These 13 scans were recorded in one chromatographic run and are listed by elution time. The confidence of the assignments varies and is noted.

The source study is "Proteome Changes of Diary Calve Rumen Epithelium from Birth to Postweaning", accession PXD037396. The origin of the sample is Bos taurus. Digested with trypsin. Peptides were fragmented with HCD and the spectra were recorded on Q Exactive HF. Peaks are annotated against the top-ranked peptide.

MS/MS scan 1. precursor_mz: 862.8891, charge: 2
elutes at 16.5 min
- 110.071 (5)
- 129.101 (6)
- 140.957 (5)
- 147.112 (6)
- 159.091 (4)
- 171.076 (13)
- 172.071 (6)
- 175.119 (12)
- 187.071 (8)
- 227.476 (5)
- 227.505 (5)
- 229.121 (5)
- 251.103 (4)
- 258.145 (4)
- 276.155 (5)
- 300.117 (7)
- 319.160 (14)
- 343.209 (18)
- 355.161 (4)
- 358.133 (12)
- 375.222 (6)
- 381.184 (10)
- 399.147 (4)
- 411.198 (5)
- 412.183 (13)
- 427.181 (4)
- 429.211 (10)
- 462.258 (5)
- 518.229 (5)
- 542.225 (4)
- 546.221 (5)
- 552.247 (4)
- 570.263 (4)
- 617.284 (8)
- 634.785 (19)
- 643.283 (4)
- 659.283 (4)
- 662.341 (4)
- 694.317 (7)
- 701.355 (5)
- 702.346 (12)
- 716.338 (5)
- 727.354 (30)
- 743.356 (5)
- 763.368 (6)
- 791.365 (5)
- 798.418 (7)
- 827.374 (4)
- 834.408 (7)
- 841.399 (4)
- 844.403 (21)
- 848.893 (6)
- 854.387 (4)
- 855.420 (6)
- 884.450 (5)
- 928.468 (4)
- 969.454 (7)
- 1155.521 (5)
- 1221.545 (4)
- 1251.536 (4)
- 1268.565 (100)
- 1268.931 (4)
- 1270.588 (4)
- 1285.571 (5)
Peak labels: y1 (175.119), y7 (727.354), y9 (855.420), y10 (969.454), y12 (1155.521), y13 (1268.565), y13(2+) (634.785), b2 (187.071), b4 (358.133), y13-NH3 (1251.536), b6-H2O (552.247), int P[Oxidation]GE (300.117)
Rank 1: GENGVP[Oxidation]GENGAP[Oxidation]GPMGPR
Certainty: 30%

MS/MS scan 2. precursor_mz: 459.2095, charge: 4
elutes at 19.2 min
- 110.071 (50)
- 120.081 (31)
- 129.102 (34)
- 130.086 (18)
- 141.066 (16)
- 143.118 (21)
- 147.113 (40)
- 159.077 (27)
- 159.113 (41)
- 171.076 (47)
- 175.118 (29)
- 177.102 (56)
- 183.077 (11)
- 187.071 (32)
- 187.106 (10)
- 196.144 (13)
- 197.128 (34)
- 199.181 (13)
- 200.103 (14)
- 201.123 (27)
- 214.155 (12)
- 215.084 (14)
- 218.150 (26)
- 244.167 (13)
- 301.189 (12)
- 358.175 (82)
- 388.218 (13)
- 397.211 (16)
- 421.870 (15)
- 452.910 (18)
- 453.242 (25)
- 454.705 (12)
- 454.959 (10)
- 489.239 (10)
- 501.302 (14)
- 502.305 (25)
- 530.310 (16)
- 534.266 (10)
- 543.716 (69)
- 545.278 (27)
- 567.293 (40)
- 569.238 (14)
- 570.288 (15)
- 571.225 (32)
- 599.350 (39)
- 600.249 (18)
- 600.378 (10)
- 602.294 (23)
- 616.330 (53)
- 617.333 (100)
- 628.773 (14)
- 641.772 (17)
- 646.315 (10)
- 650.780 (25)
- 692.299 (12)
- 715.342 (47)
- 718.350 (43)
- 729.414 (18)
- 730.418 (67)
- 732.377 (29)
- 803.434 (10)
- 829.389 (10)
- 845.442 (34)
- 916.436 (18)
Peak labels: y1 (147.113), y3 (397.211), y4 (534.266), y10(3+) (421.870), b5 (571.225), b9(2+) (543.716), b10(2+) (600.249), b11(2+) (650.780), y1-H2O (129.102), y1-NH3 (130.086), b11-H2O(2+) (641.772), a2 (215.084), p-H2O(4+) (454.705), p-NH3(4+) (454.959), H immonium (110.071)
Rank 1: C[Pyro-carbamidomethyl]VGRDDREDITHSYK
Certainty: 35%

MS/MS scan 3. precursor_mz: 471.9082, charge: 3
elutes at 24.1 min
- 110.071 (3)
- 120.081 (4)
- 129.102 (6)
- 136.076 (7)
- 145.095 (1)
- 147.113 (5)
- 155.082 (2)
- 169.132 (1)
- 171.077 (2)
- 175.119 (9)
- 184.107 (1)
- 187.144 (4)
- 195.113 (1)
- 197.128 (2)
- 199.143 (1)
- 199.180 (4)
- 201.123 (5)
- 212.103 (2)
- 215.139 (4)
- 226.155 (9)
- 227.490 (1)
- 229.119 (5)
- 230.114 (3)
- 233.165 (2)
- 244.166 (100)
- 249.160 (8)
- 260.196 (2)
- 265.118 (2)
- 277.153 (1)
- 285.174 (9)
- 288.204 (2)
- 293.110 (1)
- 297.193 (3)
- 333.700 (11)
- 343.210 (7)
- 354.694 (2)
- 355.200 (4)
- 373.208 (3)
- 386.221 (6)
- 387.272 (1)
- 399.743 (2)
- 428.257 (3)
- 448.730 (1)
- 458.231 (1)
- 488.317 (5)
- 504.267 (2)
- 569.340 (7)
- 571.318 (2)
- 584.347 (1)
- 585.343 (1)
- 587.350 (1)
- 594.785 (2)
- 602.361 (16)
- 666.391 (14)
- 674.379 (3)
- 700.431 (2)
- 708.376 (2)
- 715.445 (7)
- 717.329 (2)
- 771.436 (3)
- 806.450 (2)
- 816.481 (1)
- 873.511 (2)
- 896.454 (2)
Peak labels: no assignments
Rank 1: unidentified

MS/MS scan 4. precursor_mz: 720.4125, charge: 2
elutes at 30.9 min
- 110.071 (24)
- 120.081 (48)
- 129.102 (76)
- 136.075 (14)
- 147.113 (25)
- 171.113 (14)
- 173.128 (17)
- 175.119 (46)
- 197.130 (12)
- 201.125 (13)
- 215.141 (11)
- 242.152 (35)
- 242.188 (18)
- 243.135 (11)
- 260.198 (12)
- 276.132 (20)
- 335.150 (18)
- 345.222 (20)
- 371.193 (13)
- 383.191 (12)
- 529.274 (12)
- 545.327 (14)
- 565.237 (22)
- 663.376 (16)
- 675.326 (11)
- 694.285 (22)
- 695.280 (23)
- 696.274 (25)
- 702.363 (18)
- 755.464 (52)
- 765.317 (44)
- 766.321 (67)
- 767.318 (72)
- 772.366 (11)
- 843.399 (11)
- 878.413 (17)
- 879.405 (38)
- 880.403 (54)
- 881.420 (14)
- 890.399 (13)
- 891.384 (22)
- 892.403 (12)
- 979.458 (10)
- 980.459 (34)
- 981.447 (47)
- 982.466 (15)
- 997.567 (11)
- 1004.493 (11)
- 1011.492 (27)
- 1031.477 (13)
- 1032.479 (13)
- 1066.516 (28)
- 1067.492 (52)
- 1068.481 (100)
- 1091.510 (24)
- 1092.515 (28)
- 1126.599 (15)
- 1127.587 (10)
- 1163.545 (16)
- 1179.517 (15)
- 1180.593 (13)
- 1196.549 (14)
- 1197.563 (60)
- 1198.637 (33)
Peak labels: y1 (147.113), y2 (260.198), y5 (545.327), y7 (755.464), y9 (997.567), y10 (1126.599), y12(2+) (663.376), b2 (242.188), y1-H2O (129.102)
Rank 1: LKAENQPIGDILK picked at isotope +1
Certainty: 80%

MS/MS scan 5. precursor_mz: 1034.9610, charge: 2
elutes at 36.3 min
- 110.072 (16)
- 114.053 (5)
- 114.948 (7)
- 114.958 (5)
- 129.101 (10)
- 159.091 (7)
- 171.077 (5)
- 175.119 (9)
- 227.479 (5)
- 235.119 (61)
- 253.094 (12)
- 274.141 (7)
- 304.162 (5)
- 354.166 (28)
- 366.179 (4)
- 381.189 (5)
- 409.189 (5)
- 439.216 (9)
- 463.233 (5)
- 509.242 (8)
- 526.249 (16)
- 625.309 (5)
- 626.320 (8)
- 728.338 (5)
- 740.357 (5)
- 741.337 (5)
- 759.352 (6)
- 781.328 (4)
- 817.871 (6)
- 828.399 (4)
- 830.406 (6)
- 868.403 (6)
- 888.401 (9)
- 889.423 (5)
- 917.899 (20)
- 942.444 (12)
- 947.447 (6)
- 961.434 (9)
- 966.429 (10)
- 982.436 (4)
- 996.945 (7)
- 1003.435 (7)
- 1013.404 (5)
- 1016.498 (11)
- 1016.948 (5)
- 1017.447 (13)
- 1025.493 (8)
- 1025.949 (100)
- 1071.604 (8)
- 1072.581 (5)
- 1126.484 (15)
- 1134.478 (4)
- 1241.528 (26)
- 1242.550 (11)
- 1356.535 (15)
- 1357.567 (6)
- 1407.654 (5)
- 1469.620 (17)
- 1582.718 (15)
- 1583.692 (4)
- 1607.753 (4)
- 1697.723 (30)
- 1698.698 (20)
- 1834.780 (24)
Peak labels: y3 (274.141), y10 (1013.404), y11 (1126.484), y12 (1241.528), y13 (1356.535), y14 (1469.620), y15 (1582.718), y16 (1697.723), y17 (1834.780), y17(2+) (917.899), y18(2+) (966.429), b2 (235.119), b7 (828.399), b18(2+) (982.436), b3-H2O (354.166), p-H2O(2+) (1025.949), int HD (253.094), int HDI (366.179), int PHDI (463.233), H immonium (110.072)
Rank 1: HPHDIIDDINSGAVEC[Carbamidomethyl]PAS plus a sodium ion in place of a proton (+21.982 Da), site not determined
Certainty: 90%

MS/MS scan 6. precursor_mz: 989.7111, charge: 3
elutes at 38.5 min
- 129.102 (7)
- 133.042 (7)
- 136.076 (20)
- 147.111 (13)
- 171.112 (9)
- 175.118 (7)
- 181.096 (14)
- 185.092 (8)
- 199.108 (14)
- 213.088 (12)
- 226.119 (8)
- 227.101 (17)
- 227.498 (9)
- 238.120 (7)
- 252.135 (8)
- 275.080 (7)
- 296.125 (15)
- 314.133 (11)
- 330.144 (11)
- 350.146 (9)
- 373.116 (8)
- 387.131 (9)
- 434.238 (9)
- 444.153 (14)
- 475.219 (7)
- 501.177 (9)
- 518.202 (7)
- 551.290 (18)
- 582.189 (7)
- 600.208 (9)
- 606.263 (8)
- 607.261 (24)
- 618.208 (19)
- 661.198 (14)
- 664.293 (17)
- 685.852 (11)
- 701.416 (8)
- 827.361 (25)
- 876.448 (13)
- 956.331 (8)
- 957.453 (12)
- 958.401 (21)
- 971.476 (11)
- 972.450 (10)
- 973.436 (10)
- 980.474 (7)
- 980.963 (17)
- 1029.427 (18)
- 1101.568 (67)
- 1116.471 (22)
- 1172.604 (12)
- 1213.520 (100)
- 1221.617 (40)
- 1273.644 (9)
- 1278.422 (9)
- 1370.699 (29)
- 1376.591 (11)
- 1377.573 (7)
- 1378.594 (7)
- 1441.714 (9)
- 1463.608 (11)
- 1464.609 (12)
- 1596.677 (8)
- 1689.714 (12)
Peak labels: y1 (147.111), y5 (664.293), y6 (827.361), y7 (958.401), y8 (1029.427), y9 (1116.471), y10 (1213.520), y10(2+) (607.261), y11 (1376.591), y12 (1463.608), y14 (1689.714), b6 (618.208), b11 (1278.422), y1-H2O (129.102), b6-H2O (600.208), int PES-H2O (296.125), int PES (314.133), int PN[Deamidated]C[Carbamidomethyl] (373.116), int PEC[Carbamidomethyl] (387.131), int PN[Deamidated]C[Carbamidomethyl]A (444.153), int PEC[Carbamidomethyl]N (501.177), C(cam) immonium (133.042), Y immonium (136.076), y12 13C (1464.609)
Rank 1: SSPN[Deamidated]C[Carbamidomethyl]APEC[Carbamidomethyl]NC[Carbamidomethyl]PESYPSAMYC[Carbamidomethyl]DELK
Certainty: 80%

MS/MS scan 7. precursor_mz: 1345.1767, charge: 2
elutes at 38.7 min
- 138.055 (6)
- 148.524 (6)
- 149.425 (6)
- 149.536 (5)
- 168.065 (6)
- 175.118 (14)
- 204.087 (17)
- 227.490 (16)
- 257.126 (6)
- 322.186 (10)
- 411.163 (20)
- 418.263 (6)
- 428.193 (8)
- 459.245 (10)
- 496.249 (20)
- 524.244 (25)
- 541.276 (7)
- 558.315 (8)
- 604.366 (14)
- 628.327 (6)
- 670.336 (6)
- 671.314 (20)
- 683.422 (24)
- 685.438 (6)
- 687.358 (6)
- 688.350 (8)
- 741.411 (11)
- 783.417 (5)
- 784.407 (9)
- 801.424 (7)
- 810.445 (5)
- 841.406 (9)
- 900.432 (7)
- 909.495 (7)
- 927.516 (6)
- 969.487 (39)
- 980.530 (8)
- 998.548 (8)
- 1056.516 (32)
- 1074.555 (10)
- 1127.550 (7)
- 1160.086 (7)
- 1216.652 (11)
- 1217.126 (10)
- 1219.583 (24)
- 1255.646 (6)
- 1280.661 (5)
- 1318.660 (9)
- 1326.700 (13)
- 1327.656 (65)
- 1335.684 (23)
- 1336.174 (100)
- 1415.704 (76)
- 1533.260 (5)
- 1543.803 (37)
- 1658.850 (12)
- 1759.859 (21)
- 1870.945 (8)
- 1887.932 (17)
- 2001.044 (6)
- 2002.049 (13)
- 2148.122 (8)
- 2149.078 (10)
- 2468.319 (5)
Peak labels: y1 (175.118), y2 (322.186), y3 (459.245), y4 (558.315), y5 (687.358), y8 (969.487), y9 (1056.516), y10 (1219.583), y11 (1318.660), y12 (1415.704), y13 (1543.803), y14 (1658.850), y15 (1759.859), y16 (1887.932), y17 (2001.044), y18 (2148.122), y18(2+) (1074.555), y22(2+) (1280.661), b2 (257.126), b4 (428.193), b5 (541.276), b6 (688.350), b7 (801.424), y16-NH3 (1870.945), b4-NH3 (411.163), b5-NH3 (524.244), b6-H2O (670.336), b6-NH3 (671.314), b7-H2O (783.417), b7-NH3 (784.407), b10-H2O (1127.550), b11-H2O (1255.646), b11-H2O(2+) (628.327), p-H2O(2+) (1335.684), p-NH3(2+) (1336.174), y17 13C (2002.049)
Rank 1: QQNGIFIQTDKPVYSPGQEVHFR picked at isotope +1
Certainty: 99%
Modified residues: none | Share of listed intensity explained: 66% | Species: Bos taurus

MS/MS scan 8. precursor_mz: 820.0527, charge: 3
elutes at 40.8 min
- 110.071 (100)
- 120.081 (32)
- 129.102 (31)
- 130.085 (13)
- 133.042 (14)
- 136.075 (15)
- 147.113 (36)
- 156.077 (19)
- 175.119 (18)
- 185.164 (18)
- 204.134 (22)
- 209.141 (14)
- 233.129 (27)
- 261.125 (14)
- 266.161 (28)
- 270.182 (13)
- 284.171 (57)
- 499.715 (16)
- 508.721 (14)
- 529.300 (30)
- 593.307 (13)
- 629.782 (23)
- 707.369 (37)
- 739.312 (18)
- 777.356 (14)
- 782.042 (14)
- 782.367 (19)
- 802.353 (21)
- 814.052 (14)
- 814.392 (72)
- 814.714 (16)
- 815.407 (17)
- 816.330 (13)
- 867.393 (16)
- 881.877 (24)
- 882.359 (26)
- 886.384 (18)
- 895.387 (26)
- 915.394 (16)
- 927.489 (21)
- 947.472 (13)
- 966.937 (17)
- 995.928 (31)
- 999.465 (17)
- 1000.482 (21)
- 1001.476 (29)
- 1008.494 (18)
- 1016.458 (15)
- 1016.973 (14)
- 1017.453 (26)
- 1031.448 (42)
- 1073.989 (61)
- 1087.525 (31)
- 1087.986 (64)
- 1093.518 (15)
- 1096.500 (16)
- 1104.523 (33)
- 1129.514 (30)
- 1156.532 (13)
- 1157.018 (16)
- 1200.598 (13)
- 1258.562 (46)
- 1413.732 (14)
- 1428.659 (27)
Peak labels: y1 (147.113), y2 (204.134), y5 (529.300), y8 (814.392), y9 (927.489), y10 (1087.525), y11 (1200.598), b2 (261.125), b7 (816.330), b8 (915.394), b9(2+) (508.721), b10 (1129.514), b11 (1258.562), b11(2+) (629.782), b21(2+) (1156.532), y1-H2O (129.102), y1-NH3 (130.085), b9-H2O(2+) (499.715), a2 (233.129), p-H2O(3+) (814.052), H immonium (110.071), C(cam) immonium (133.042), Y immonium (136.075)
Rank 1: PYESSDHVTLELC[Carbamidomethyl]IGNNPEVGK
Certainty: 99%
Modified residues: carbamidomethylation on C13 | Share of listed intensity explained: 39% | Species: Bos taurus

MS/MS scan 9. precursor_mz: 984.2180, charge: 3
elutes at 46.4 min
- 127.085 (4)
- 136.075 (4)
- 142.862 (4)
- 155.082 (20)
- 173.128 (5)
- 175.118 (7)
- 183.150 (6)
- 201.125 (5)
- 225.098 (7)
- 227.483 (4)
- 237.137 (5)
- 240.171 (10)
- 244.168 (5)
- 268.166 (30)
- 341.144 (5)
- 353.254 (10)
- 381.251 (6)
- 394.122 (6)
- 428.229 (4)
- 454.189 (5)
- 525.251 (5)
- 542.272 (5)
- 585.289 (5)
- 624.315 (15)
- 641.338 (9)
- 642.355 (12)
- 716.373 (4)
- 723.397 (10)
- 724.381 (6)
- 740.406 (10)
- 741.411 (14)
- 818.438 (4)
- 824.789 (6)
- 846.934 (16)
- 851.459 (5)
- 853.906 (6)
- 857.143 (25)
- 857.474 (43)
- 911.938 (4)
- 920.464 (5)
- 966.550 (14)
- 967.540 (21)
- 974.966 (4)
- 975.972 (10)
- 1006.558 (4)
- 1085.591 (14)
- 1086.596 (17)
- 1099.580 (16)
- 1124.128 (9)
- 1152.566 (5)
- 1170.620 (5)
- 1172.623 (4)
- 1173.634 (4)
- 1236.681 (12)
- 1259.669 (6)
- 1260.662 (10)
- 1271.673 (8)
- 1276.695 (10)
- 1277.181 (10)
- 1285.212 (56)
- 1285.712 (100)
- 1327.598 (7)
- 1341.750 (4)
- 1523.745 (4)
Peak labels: y1 (175.118), y21(2+) (1236.681), y22(2+) (1285.212), y23(2+) (1341.750), b2 (155.082), b3 (268.166), b4 (381.251), b20(2+) (1124.128), y22-NH3(2+) (1276.695), a2 (127.085), a3 (240.171), a4 (353.254), y22(2+) 13C (1285.712)
Rank 1: GPILPPESFVVLHRPTQHQILTNLSR picked at isotope +1
Certainty: 60%

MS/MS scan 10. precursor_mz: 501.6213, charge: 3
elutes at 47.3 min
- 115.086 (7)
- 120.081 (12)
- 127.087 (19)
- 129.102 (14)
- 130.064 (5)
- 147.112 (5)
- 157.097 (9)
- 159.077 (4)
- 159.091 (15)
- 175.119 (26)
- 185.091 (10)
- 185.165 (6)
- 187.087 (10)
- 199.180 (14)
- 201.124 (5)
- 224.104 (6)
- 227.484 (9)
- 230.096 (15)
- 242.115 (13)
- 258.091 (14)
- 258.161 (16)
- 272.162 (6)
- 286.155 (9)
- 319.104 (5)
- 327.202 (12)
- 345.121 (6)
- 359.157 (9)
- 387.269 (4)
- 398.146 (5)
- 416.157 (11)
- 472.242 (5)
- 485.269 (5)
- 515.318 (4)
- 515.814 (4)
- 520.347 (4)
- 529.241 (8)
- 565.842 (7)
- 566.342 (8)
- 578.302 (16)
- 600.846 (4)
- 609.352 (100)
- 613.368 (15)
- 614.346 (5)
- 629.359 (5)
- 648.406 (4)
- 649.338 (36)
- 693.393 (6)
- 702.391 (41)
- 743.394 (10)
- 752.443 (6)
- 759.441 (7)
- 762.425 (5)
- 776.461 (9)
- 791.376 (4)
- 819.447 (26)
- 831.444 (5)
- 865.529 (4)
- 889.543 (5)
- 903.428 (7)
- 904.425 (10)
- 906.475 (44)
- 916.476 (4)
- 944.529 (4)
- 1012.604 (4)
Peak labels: y1 (175.119), y3 (387.269), y5 (613.368), y8(2+) (515.318), y9(2+) (565.842), y10(2+) (609.352), y11(2+) (702.391), b2 (286.155), y6-NH3 (752.443), y7-NH3 (865.529), y8-NH3 (1012.604), y10-NH3(2+) (600.846), y11-H2O(2+) (693.393), b8-H2O(2+) (485.269), a2 (258.161), F immonium (120.081), W immonium (159.091), y9(2+) 13C (566.342)
Rank 1: VWSTFLRPELVR
Certainty: 99%
Modified residues: none | Share of listed intensity explained: 39% | Species: Bos taurus

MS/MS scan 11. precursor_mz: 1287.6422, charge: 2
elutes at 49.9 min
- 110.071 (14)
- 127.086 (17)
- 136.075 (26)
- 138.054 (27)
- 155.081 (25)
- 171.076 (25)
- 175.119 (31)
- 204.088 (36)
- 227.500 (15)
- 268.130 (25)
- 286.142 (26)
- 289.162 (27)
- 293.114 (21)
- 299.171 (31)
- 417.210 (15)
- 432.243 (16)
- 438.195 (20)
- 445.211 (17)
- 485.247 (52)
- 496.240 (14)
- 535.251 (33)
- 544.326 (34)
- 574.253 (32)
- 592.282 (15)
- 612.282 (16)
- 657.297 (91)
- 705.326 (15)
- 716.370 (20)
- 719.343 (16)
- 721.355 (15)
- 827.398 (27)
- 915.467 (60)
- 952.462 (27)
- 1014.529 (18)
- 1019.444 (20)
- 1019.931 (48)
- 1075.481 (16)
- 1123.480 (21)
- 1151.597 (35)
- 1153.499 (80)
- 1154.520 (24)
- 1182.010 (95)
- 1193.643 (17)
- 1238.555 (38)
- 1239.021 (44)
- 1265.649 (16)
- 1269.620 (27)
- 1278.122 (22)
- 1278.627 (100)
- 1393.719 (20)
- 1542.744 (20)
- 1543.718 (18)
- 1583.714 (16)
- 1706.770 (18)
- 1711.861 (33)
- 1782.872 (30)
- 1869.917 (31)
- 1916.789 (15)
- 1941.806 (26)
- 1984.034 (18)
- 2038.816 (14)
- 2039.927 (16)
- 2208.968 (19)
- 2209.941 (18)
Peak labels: y4 (544.326), y6 (716.370), y8 (915.467), y9 (1014.529), y10 (1151.597), y12 (1393.719), y15 (1711.861), y16 (1782.872), y17 (1869.917), b3 (299.171), y7-NH3 (827.398), b4-NH3 (445.211), b5-NH3 (574.253), b14-NH3 (1542.744), b20-NH3(2+) (1075.481), p-H2O(2+) (1278.122), p-NH3(2+) (1278.627), H immonium (110.071), Y immonium (136.075)
Rank 1: QGLYELSAGNFELHVAQGDHFIK picked at isotope +1
Certainty: 90%
Modified residues: none | Share of listed intensity explained: 32% | Species: Bos taurus

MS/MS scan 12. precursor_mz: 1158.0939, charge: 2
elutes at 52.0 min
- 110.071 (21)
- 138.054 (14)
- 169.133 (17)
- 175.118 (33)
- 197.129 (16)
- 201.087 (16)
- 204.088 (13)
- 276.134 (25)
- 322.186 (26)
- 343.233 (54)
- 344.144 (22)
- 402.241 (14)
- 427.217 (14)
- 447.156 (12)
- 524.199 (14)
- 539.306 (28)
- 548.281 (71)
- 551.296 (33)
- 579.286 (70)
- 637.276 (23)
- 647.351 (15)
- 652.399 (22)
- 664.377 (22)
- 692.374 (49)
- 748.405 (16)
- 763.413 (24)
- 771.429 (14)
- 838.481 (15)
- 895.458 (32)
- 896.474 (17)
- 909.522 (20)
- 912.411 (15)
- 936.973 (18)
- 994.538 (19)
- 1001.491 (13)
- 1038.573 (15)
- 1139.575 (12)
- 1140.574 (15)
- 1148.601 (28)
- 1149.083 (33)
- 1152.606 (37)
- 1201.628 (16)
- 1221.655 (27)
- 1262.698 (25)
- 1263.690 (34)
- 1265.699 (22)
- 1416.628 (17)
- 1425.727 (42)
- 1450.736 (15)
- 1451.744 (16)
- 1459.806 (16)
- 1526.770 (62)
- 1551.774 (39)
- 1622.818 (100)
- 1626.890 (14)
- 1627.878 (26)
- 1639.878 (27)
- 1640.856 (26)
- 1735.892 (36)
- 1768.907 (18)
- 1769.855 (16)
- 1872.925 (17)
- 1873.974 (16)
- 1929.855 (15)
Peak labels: y1 (175.118), y2 (322.186), y4 (548.281), y5 (647.351), y6 (748.405), y7 (895.458), y8 (994.538), y10 (1221.655), y12 (1450.736), y13 (1551.774), y14 (1622.818), y15 (1735.892), y16 (1872.925), y16(2+) (936.973), b2 (201.087), b5 (579.286), b6 (692.374), b7 (763.413), a5 (551.296), a6 (664.377), p-H2O(2+) (1148.601), p-NH3(2+) (1149.083), int VP-CO (169.133), int VP (197.129), int TVPE (427.217), H immonium (110.071), y12 13C (1451.744)
Rank 1: AELQHIATNDNLVFTVPEFR picked at isotope +1
Certainty: 99%
Modified residues: none | Share of listed intensity explained: 51% | Species: Bos taurus

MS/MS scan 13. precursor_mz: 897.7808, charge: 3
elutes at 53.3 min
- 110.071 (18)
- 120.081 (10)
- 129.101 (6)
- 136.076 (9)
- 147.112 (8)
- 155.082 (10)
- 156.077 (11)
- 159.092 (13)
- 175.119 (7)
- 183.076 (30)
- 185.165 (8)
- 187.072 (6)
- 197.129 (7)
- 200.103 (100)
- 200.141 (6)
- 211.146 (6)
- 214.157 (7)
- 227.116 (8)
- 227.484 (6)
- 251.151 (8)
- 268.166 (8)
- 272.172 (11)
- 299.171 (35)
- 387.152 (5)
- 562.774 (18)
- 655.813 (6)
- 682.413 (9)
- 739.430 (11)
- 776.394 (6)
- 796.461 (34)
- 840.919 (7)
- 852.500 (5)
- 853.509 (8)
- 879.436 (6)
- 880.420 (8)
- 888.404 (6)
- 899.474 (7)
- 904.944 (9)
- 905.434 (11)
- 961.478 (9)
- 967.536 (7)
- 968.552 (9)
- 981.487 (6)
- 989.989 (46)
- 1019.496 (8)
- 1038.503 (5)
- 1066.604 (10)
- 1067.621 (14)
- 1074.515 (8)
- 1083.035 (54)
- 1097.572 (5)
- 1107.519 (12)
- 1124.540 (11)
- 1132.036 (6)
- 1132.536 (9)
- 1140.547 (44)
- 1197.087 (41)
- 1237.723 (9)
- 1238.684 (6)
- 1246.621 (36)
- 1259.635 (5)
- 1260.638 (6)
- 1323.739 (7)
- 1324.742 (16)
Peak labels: y1 (175.119), y2 (272.172), y9 (1124.540), y9(2+) (562.774), y10(2+) (655.813), y12(2+) (776.394), y13(2+) (840.919), y14(2+) (904.944), y15(2+) (961.478), y16(2+) (989.989), y17(2+) (1083.035), y19(2+) (1197.087), y20(2+) (1246.621), b2 (200.103), b3 (299.171), b19(2+) (1132.536), y9-NH3 (1107.519), y16-NH3(2+) (981.487), y17-NH3(2+) (1074.515), y18-NH3(2+) (1132.036), b2-NH3 (183.076), H immonium (110.071), W immonium (159.092)
Rank 1: AQVLDWGLQEQLWPHMEAMRPR
Certainty: 99%
Modified residues: none | Share of listed intensity explained: 56% | Species: Bos taurus